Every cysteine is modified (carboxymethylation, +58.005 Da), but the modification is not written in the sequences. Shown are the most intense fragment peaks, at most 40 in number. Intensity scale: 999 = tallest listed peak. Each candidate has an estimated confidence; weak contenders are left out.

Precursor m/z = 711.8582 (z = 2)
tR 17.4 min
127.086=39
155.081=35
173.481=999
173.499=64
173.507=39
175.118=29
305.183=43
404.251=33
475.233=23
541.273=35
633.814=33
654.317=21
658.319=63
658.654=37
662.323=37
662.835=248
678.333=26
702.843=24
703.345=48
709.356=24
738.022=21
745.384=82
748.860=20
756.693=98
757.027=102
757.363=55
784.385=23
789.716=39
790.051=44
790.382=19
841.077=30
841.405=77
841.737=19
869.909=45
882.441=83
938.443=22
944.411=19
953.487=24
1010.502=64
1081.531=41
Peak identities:
175.118,y1 +R
745.384,y7
882.441,y8 +H
953.487,y9 +A
1010.502,y10 +G
1081.531,y11 +A
633.814,y13^2 +GQ
662.323,y14^2 +G
541.273,b7
678.333,b8 +H
703.345,precursor-NH3^2
Suggested sequence: VGGQAGAHGAEALER
Match confidence: very strong
Mods: none
Molecular formula: C58H95N21O21
Precursor mass error: +0.5 ppm
Matched intensity: 18%
Backbone bonds with an ion: 8 of 14
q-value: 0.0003

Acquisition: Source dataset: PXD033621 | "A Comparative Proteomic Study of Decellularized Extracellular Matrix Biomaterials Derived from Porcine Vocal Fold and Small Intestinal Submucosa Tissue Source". Source species: Sus scrofa. Conditions of this sample: material: small intestinal submucosa; treatment: decellularized (commercial). Digestion: trypsin. Source instrument: Orbitrap Fusion.